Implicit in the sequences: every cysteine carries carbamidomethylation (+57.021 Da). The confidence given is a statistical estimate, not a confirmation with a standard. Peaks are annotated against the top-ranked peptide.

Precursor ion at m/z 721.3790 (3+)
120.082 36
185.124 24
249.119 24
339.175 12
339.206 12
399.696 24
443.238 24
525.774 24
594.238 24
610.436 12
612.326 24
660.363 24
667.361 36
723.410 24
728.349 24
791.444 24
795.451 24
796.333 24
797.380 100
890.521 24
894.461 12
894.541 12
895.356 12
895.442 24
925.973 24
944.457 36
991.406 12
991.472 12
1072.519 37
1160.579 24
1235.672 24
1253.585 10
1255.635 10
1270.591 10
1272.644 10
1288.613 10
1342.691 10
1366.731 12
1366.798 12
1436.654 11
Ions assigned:
443.238	y4
797.380	y7
944.457	y8
1072.519	y9
1272.644	y11
791.444	b8
120.082	immonium F
Call: IATSGITFVLSQFPQEPNGR (confidence 90%)
Calculated monoisotopic mass: 2161.1168 Da
Precursor error: -0.7 ppm
Cleavages seen: 6 of 19
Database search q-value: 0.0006

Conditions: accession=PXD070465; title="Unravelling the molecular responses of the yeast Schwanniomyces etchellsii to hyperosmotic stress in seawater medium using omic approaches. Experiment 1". Digested with trypsin. Mass spectrometer used: TripleTOF 6600+.